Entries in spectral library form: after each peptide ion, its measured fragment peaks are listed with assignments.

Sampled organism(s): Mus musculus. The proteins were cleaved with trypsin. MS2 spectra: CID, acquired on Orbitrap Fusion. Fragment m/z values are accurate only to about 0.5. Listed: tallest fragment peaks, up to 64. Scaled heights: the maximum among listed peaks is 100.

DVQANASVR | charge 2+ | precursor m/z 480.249
[
187.2: 11 [a2]
343.2: 24 [b3]
361.2: 15 [y3]
364.3: 17
373.3: 55 [y7^2]
381.7: 8
387.8: 9
393.6: 8
396.5: 13
407.9: 10
408.8: 8
414.2: 12 [b4]
423.3: 37
427.6: 7
428.3: 8
431.0: 18
432.2: 15
437.2: 12
442.3: 8
444.4: 20
445.4: 48
448.0: 17
449.9: 18
453.8: 11
457.1: 18
458.1: 15
458.9: 25
459.9: 12
462.3: 34
463.4: 12
465.0: 12
466.1: 15
467.8: 13
468.6: 68
470.1: 9
471.1: 100 [p-H2O^2]
471.8: 61
472.5: 8
473.8: 16
474.4: 13
506.2: 8
535.9: 10
545.4: 7
546.4: 19 [y5]
586.1: 7
598.3: 7
599.3: 7
605.5: 8
617.5: 44 [y6]
618.4: 8 [y6 iso1]
631.3: 17
632.3: 8
634.4: 21
646.3: 10
667.8: 10
669.2: 8 [b7-NH3]
685.3: 7
686.4: 8 [b7]
730.5: 7
745.5: 38 [y7]
746.4: 13 [y7 iso1]
760.6: 7
774.4: 7
806.2: 10
]
Conf.: firm